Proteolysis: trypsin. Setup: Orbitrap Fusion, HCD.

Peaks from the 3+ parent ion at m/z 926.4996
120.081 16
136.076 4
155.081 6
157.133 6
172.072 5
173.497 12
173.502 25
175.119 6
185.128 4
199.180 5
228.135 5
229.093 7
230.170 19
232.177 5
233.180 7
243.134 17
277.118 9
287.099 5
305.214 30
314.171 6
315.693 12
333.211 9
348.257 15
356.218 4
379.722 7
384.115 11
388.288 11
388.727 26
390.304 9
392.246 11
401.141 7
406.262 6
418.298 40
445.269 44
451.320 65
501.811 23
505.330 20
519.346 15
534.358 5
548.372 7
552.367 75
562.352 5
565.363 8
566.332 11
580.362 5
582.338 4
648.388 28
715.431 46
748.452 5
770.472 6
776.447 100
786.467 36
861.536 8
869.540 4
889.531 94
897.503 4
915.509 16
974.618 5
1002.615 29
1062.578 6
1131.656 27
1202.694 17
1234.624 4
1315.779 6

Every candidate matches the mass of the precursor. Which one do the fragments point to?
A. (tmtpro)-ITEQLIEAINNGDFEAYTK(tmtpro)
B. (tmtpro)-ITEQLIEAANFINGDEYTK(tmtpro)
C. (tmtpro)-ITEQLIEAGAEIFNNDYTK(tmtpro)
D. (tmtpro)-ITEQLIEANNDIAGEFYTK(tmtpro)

A: (tmtpro)-ITEQLIEAINNGDFEAYTK(tmtpro).

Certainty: very high
Explained peaks:
451.32,y1
552.37,y2
715.43,y3
786.47,y4
915.51,y5
1062.58,y6
1234.62,y8
418.30,b1
519.35,b2
648.39,b3
776.45,b4
889.53,b5
1002.62,b6
1131.66,b7
1202.69,b8
1315.78,b9
534.36,y2-H2O
897.50,y5-H2O
390.30,a1
748.45,a4
861.54,a5
974.62,a6
157.13,internal AI-CO
172.07,internal NG
185.13,internal AI
228.14,internal IN
229.09,internal NN
243.13,internal IE
277.12,internal FE
287.10,internal NGD
314.17,internal IEA
356.22,internal LIE
401.14,internal NNGD
120.08,immonium F
136.08,immonium Y
305.21,cleaved tag